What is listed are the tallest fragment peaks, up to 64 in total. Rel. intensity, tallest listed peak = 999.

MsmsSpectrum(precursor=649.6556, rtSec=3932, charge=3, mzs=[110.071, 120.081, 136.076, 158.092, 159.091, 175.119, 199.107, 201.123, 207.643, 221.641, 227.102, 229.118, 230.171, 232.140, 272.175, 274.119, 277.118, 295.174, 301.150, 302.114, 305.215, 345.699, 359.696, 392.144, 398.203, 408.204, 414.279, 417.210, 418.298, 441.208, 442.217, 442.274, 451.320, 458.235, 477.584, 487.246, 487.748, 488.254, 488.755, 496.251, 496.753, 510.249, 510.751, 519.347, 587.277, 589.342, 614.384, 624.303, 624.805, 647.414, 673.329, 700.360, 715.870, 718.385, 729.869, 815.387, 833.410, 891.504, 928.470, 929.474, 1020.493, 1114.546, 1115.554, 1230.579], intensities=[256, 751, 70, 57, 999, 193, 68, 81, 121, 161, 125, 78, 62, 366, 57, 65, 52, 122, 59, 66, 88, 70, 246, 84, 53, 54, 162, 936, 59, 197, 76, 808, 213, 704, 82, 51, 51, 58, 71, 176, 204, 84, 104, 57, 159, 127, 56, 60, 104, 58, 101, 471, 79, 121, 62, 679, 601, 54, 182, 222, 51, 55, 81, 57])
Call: [TMTpro]-HFEDWIDLEPEGR
Assignment confidence: firm
Mods: a TMTpro tag on the N-terminus; Molecular formula: C82[13C]7H128N20[15N]2O27; Monoisotopic mass: 1945.9495 Da; Matched intensity: 78%; Bond coverage: 11 of 12; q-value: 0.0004; Protein's organism: Homo sapiens; Stretches of unproven order: P10-E11
Explained peaks:
159.091 → imm W
417.210 → b4 2+
442.274 → b1
120.081 → imm F
458.235 → y4
815.387 → y7
833.410 → b4
700.360 → y6
232.140 → y2
110.071 → imm H
359.696 → b3 2+
441.208 → y4-NH3
175.119 → y1
928.470 → y8
414.279 → a1
221.641 → b1 2+
587.277 → y5
589.342 → b2
227.102 → int. EP
295.174 → b2 2+
718.385 → b3
510.751 → b5 2+ isotope
305.215 → cleaved tag
392.144 → int. FED
510.249 → b5 2+
201.123 → int. ID-CO
229.118 → int. ID
199.107 → int. EP-CO
302.114 → int. DW
274.119 → int. DW-CO
624.303 → b7 2+
158.092 → y1-NH3
1114.546 → y9
277.118 → int. FE

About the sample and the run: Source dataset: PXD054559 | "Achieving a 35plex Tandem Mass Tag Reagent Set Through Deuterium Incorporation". This one is from Homo sapiens. Recorded for this sample: material: cells. Peptides were generated by digestion with trypsin. Fragmentation type: HCD.